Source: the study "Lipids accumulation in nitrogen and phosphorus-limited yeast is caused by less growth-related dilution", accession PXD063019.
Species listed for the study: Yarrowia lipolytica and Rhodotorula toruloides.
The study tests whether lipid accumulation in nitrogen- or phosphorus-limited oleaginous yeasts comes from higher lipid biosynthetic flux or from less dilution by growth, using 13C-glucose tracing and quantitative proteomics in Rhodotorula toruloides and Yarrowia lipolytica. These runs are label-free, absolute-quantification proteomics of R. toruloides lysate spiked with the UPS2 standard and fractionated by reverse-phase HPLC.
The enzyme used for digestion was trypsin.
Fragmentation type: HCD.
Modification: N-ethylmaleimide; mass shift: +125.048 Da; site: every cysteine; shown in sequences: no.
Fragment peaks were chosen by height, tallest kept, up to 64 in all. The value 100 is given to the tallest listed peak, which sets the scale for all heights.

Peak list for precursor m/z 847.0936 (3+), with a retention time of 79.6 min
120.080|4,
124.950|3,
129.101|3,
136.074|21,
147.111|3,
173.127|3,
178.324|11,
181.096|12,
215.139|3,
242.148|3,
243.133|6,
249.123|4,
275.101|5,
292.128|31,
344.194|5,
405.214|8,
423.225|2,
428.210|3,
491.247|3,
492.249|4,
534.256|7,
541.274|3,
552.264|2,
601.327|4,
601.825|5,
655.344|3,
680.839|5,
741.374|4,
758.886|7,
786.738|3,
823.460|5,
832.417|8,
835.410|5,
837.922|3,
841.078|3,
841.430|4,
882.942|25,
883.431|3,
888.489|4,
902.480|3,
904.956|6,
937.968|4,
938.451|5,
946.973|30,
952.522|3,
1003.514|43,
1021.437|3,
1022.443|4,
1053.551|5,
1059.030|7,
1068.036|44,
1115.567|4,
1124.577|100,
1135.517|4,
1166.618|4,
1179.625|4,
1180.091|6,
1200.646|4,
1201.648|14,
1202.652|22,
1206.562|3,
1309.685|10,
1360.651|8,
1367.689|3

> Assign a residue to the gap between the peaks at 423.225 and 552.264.
A gap of 129.039 fits glutamate (E), residue mass 129.043.

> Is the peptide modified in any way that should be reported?
No, nothing to report.

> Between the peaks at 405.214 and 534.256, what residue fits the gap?
It works out to 129.042, which fits glutamate (E) (residue mass 129.043).

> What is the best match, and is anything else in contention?
YQLELQTFRPPGVETVEEFEK (0.99)

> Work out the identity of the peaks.
120.080: Imm-F
129.101: y1-H2O
136.074: Imm-Y
147.111: y1
215.139: internal-LE-CO
242.148: internal-QL
243.133: internal-LE
249.123: internal-TF
275.101: b2-NH3
292.128: b2
405.214: b3
423.225: y3
534.256: b4
552.264: y4
680.839: y12(2+)
758.886: y13(2+)
832.417: y14(2+)
841.430: prec-NH3(3+)
882.942: y15(2+)
937.968: y16-H2O(2+)
938.451: y16-NH3(2+)
946.973: y16(2+)
1003.514: y17(2+)
1059.030: b18(2+)
1068.036: y18(2+)
1115.567: y19-H2O(2+)
1124.577: y19(2+)
1179.625: b9
1180.091: y20-NH3(2+)
1360.651: y12

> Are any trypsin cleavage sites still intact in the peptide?
There are none.